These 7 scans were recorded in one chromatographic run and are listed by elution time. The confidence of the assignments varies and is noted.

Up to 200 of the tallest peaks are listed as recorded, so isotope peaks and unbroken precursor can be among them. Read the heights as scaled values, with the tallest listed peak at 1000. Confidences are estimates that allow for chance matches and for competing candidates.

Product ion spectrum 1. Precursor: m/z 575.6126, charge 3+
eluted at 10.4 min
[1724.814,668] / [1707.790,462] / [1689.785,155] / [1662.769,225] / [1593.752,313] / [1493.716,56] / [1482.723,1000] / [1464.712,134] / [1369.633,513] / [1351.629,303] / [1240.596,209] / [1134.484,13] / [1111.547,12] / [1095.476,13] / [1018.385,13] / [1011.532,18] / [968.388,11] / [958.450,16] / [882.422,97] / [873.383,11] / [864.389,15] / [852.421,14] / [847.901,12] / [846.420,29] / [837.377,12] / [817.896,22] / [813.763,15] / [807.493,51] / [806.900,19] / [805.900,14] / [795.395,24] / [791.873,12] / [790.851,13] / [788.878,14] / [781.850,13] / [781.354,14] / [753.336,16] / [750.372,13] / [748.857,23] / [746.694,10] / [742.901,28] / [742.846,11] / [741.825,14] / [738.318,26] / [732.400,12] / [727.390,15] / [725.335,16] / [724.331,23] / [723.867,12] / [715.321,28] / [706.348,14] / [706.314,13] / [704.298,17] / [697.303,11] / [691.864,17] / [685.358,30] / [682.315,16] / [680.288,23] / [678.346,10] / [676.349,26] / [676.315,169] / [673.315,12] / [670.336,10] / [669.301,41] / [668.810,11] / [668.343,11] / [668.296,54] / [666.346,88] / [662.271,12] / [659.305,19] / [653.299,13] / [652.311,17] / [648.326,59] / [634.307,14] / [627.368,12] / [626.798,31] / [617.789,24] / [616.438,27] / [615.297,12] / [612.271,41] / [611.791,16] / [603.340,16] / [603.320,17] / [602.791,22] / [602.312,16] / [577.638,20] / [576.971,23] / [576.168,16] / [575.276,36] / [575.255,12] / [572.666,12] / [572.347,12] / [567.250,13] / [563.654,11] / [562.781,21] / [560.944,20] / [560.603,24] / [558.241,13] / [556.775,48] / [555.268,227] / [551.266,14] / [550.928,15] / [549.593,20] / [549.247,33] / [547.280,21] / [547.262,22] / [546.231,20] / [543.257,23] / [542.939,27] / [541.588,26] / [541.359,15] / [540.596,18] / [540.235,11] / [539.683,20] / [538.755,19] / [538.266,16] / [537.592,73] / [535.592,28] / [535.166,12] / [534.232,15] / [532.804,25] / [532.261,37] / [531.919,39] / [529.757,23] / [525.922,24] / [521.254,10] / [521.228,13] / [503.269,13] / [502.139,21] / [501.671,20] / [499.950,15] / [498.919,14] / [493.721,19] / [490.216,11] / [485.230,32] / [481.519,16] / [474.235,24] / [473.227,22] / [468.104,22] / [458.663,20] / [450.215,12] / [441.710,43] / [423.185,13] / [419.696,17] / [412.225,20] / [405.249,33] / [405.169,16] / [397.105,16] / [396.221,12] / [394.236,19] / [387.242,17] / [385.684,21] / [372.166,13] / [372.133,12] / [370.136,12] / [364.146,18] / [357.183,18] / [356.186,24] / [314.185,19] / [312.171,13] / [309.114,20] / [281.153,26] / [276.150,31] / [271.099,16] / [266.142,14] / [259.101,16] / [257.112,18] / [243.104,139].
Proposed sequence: [Carbamyl]-AQIEETKSEFDKEK (85%); alternatively anything else (15%)
Error: -6.1 ppm
Explained intensity: 52%
Bonds covered: 10 of 13
Identified fragments: 1482.723 y12+, 1724.814 parent+, 1369.633 y11+, 1593.752 y13-NH3+, 1351.629 y11-H2O+, 1240.596 y10+, 676.315 y11-H2O++, 243.104 b2+, 1464.712 y12-H2O+, 882.422 y7+, 666.346 y5+, 648.326 y5-H2O+, 441.710 y7++, 485.230 b4+, 276.150 y2+, 715.321 b6+, 795.395 y6+, 356.186 b3+, 547.280 y9-H2O++, 364.146 int. SEF, 611.791 y10-H2O++, 864.389 y7-H2O+, 805.900 y13++, 781.354 b13-NH3++, 781.850 b13-NH3++ 13C, 1111.547 y9+, 697.303 b6-H2O+

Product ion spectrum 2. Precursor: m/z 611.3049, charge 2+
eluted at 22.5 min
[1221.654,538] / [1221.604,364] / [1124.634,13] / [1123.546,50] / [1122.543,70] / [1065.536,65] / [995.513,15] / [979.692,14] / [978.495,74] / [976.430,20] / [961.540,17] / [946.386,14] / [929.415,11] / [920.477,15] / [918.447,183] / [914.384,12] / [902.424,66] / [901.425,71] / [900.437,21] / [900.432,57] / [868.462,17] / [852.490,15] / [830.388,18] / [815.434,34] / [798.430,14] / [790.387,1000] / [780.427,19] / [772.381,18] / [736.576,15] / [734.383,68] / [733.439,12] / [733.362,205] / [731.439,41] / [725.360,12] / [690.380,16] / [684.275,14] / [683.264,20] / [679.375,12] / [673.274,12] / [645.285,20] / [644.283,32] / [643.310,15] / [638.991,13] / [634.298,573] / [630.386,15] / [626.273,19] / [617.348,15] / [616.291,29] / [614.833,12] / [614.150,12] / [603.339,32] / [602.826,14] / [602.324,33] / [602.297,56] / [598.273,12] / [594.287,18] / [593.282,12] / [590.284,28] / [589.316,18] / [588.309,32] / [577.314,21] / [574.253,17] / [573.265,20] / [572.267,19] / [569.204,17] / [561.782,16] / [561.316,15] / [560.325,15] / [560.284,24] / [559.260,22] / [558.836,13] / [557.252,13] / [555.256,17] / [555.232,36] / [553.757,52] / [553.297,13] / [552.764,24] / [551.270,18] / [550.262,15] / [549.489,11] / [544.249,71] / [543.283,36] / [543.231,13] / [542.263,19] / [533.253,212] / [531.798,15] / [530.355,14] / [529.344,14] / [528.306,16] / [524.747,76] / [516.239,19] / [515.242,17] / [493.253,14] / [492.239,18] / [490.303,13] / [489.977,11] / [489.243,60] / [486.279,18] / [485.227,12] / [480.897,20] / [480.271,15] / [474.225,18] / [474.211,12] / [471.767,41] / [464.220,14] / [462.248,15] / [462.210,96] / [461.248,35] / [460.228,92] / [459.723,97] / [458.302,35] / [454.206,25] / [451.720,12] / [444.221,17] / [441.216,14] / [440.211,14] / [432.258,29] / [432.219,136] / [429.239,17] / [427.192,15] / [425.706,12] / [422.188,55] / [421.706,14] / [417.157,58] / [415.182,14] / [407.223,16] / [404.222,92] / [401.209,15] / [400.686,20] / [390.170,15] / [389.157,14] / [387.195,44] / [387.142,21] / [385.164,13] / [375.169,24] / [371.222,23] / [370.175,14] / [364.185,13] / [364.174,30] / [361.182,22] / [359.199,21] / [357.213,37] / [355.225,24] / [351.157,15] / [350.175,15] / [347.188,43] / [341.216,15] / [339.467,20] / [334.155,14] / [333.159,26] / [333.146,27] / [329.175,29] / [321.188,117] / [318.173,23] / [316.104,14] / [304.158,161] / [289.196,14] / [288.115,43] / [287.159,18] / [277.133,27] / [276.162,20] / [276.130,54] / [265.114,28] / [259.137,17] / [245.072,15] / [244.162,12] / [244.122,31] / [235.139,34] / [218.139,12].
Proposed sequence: VGFQGVTADQ[Deamidated]AK (98%)
Error: -6.9 ppm
Explained intensity: 54%
Bonds covered: 9 of 11
Identified fragments: 790.387 y8+, 634.298 y6+, 1221.604 parent+, 533.253 y5+, 733.362 y7+, 918.447 y9+, 304.158 b3+, 432.219 b4+, 459.723 y9++, 462.210 y4+, 460.228 y9++ 13C, 524.747 y10-NH3++, 901.425 y9-NH3+, 1122.543 y11+, 902.424 y9-NH3+ 13C, 1065.536 y10+, 489.243 b5+, 417.157 int. TADQ[Deamidated], 602.297 parent-H2O++, 276.130 int. FQ, 1123.546 y11+ 13C, 347.188 y3+, 288.115 int. TAD, 461.248 a5+, 588.309 b6+, 616.291 y6-H2O+, 552.764 y11-H2O++, 900.437 y9-H2O+, 589.316 b6+ 13C, 772.381 y8-H2O+, 515.242 y5-H2O+, 561.782 y11++, 462.248 a5+ 13C

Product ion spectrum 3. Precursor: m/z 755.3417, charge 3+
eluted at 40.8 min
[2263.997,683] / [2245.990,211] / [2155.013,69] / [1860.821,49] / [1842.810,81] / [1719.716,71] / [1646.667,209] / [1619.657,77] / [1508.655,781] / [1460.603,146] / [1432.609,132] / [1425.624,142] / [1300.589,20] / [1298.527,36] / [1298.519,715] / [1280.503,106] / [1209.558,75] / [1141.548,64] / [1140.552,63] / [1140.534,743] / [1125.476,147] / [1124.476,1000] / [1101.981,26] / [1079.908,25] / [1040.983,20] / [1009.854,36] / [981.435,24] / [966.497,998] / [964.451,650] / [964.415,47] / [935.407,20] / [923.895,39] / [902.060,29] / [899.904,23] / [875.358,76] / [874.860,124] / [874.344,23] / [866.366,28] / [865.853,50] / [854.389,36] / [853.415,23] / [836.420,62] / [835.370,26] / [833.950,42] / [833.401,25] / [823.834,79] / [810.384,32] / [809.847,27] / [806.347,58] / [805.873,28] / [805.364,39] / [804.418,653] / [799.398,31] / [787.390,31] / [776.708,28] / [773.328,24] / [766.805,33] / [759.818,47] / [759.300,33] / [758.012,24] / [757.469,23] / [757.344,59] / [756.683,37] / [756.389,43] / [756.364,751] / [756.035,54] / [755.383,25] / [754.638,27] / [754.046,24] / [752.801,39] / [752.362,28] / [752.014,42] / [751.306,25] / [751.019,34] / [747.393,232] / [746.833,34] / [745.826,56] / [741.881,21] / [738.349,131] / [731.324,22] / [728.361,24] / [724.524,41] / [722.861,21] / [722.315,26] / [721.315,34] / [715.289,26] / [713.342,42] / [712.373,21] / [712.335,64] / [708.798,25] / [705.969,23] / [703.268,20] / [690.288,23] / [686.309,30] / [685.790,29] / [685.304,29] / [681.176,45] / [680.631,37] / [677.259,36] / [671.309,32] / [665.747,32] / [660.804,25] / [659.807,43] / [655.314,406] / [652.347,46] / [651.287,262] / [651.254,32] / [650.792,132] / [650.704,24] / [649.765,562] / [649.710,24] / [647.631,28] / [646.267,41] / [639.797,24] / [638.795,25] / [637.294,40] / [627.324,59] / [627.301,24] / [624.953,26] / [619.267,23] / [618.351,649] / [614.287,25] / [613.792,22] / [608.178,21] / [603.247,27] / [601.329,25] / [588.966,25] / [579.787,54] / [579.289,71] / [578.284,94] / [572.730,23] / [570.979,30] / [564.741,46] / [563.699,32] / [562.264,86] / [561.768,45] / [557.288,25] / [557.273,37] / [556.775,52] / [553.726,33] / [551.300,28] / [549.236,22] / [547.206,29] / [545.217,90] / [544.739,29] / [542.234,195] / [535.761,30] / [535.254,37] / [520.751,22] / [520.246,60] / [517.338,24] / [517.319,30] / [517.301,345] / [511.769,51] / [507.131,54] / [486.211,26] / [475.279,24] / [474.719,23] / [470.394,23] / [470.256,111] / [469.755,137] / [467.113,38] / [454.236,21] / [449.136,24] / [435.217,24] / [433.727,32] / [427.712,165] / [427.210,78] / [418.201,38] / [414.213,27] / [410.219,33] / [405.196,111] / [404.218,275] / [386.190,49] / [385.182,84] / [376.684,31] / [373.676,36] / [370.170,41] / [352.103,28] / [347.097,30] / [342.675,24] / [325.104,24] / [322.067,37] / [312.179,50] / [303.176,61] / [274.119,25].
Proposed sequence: unidentified

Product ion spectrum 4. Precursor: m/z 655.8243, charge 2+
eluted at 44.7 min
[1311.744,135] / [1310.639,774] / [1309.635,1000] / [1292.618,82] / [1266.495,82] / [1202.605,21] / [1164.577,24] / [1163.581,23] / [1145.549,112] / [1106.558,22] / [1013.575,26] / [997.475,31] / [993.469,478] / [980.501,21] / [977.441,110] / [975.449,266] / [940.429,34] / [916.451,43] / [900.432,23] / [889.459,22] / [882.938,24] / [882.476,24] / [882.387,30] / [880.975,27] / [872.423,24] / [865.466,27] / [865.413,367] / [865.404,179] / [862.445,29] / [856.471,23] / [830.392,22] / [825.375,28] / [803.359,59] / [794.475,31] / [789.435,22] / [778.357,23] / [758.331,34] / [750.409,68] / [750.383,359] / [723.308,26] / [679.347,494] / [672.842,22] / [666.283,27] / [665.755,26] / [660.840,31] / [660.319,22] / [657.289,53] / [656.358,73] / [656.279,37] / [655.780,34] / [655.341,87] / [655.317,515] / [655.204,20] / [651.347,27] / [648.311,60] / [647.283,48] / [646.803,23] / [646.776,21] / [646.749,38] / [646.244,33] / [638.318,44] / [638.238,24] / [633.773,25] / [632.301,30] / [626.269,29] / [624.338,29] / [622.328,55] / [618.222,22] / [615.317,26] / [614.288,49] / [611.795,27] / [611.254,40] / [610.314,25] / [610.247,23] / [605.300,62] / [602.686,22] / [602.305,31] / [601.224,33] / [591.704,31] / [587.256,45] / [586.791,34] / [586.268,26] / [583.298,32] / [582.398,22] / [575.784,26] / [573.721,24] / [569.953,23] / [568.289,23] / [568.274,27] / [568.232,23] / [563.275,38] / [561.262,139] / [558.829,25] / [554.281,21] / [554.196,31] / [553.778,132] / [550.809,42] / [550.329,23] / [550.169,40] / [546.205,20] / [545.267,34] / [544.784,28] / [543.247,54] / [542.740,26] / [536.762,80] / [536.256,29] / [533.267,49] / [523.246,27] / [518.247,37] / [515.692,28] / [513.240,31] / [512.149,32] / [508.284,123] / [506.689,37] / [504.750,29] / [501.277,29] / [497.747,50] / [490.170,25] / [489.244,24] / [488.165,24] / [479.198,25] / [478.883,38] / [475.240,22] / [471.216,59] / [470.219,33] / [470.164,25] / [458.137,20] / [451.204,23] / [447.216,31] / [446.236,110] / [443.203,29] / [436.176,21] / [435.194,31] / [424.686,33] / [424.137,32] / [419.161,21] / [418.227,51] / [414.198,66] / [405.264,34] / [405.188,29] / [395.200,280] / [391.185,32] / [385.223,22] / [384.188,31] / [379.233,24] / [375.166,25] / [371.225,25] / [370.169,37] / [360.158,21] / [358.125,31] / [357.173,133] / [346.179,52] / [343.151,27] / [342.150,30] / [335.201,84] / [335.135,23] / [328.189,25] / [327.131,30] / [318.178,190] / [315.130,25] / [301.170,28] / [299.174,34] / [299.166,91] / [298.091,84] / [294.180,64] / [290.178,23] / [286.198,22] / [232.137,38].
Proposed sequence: unidentified

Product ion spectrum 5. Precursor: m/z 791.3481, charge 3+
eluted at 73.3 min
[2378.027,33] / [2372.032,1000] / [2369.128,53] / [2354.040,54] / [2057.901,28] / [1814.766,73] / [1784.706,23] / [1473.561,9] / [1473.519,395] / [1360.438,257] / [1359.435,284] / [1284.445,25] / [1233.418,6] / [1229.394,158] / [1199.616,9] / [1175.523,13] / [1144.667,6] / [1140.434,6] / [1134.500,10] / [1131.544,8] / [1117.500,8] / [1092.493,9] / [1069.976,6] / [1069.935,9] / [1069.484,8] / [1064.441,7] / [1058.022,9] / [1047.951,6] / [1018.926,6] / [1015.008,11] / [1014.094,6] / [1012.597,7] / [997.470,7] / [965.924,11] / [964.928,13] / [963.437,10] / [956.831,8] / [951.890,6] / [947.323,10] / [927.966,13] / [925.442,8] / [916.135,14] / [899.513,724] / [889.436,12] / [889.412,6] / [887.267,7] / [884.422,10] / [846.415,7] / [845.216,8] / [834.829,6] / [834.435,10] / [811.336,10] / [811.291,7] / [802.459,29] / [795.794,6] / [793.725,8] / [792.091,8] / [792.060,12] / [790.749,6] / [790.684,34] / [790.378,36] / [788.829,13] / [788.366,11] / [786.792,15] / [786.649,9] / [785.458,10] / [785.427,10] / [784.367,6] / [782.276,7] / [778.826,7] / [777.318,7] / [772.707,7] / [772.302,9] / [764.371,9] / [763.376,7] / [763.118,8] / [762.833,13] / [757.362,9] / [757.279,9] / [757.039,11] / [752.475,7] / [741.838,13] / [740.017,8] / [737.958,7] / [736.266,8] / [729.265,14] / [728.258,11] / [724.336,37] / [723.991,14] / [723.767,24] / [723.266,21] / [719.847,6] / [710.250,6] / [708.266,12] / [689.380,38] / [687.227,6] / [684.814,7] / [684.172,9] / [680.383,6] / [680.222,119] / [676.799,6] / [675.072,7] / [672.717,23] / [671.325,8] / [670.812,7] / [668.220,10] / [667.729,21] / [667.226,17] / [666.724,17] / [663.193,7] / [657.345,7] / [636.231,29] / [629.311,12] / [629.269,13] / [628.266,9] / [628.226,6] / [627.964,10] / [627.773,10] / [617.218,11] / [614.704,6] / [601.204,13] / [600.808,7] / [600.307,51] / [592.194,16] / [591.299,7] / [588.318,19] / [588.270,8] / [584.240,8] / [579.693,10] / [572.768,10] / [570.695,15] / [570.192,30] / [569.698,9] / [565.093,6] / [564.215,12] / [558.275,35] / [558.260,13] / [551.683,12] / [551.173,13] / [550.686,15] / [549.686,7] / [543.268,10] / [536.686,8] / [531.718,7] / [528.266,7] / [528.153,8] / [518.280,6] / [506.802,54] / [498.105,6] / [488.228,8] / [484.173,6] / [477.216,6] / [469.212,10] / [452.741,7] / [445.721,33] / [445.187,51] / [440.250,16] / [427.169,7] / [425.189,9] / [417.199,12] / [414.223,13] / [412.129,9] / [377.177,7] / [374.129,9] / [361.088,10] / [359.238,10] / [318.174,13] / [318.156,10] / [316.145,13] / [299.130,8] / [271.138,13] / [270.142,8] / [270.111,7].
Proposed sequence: SDIEIAQEC[Carbamidomethyl]EM[Oxidation]LPITQIAEK, carrying a calcium ion in place of two protons (+37.947 Da) at an undetermined site (40%); alternatively anything else (60%)
Identified fragments: 2372.032 parent+, 899.513 y8+, 1814.766 y15+, 506.802 y9++, 445.187 b4+, 689.380 y6+, 558.275 b5+, 802.459 y7+, 1784.706 b15+, 440.250 int. PITQ, 316.145 b3+, 629.311 b6+, 785.427 y7-NH3+, 1134.500 y19-NH3++, 1473.561 b12+, 757.362 b7+, 1012.597 y9+

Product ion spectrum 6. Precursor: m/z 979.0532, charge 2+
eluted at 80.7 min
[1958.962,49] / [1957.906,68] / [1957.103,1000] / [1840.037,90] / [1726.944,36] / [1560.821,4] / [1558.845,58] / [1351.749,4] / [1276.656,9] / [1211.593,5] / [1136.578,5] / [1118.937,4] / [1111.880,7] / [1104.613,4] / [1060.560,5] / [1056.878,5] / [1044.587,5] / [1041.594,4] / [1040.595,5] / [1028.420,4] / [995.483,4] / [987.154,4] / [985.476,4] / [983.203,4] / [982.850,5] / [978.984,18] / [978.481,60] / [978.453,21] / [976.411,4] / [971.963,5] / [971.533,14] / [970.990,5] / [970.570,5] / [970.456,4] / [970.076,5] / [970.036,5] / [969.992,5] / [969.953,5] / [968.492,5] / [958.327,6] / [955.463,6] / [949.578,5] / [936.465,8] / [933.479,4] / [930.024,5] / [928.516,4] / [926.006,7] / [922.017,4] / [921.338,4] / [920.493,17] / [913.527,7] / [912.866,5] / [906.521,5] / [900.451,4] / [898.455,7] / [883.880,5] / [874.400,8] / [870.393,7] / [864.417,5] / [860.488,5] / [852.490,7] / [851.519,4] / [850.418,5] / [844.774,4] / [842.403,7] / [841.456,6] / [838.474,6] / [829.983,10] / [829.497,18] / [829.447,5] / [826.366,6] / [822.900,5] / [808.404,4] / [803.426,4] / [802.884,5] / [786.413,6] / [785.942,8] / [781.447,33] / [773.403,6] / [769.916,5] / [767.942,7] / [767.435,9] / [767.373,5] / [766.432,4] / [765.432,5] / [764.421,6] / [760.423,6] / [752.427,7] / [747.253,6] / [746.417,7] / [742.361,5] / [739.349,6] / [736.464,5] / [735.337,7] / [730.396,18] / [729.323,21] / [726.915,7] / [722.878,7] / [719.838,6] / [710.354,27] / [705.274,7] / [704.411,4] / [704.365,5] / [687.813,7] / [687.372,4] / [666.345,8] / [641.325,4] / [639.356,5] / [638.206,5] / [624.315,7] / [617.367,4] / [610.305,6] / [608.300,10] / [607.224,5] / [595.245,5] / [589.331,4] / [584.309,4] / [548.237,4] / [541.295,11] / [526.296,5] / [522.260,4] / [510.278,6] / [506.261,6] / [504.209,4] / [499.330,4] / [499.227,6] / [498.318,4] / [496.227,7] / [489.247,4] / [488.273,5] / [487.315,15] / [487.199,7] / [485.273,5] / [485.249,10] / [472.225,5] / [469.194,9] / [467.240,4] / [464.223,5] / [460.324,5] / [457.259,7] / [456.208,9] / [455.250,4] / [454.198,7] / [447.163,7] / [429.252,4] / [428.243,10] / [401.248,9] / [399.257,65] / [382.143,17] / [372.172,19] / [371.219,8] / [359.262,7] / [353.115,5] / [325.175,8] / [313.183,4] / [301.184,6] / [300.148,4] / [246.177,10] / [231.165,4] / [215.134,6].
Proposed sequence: DALKPNLVQTLEHVPAIV (90%)
Error: -6.4 ppm
Explained intensity: 54%
Bonds covered: 9 of 17
Identified fragments: 1957.103 parent+, 1840.037 b17+, 399.257 y4+, 1558.845 b14+, 1726.944 b16+, 730.396 b13++, 829.497 y15++, 428.243 b4+, 752.427 b7+, 746.417 y7-H2O+, 764.421 y7+, 970.036 parent-H2O++, 639.356 b6+, 765.432 y7+ 13C, 498.318 y5+, 766.432 y7+ 13C2, 231.165 y2+

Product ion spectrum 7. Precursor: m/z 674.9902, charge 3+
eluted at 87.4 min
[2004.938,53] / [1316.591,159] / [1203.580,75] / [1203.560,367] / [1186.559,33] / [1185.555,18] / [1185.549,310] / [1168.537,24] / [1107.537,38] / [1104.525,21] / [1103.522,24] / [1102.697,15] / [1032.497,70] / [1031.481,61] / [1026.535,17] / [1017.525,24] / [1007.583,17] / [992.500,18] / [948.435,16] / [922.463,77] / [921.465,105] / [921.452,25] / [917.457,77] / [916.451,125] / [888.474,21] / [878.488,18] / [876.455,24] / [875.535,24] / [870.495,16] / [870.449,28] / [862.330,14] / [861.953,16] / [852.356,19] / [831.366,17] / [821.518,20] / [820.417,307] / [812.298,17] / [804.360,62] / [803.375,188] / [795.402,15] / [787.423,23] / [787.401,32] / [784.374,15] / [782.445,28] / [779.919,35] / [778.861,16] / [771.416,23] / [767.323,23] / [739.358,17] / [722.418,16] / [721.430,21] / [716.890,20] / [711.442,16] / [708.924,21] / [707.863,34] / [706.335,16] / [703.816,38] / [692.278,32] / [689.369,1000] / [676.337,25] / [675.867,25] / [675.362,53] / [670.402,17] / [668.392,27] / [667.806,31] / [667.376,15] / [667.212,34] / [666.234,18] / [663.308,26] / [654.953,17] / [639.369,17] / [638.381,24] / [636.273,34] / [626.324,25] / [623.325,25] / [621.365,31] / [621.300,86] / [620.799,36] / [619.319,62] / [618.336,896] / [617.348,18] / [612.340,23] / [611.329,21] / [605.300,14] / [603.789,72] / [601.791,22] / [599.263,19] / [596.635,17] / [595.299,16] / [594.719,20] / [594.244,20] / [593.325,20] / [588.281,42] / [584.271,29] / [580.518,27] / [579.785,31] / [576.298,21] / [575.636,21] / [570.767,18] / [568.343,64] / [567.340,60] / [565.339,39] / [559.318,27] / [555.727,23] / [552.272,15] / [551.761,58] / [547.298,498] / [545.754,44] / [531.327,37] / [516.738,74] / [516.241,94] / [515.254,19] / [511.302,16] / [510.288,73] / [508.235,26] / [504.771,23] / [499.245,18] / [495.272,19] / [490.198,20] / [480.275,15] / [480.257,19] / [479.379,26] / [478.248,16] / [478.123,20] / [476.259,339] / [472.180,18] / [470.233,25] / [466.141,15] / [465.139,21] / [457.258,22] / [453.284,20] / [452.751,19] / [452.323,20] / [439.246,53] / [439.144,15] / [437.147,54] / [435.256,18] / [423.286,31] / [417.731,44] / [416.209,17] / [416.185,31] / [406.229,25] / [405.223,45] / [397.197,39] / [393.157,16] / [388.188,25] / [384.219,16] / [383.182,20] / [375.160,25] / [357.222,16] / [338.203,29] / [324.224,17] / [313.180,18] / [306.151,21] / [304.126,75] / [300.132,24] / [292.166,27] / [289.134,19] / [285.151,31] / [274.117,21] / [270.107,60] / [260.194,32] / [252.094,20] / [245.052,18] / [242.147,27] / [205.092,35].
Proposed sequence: C[Pyro-carbamidomethyl]TGYKPLIDATMAAAAVMR (70%); alternatively anything else (30%)
Identified fragments: 689.369 y7+, 618.336 y6+, 547.298 y5+, 476.259 y4+, 1185.549 b11-H2O+, 820.417 y8+, 803.375 b7+, 1316.591 b12-H2O+, 916.451 b8+, 921.465 y9+, 516.241 b9++, 917.457 b8+ 13C, 922.463 y9+ 13C, 1203.580 b11+, 516.738 b9++ 13C, 510.288 int. PLIDA, 1031.481 b9+, 551.761 b10++, 437.147 a4+, 405.223 y3+, 545.754 y11-NH3++, 1107.537 y11+, 779.919 y15++, 1186.559 b11-NH3+, 667.806 b12++, 242.147 int. AAV, 406.229 y3+ 13C, 771.416 y15-NH3++, 601.791 y12-H2O++, 465.139 b4+, 452.323 int. KPLI, 289.134 y2-NH3+, 992.500 y10+, 324.224 int. PLI

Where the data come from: The enzyme used for digestion was trypsin.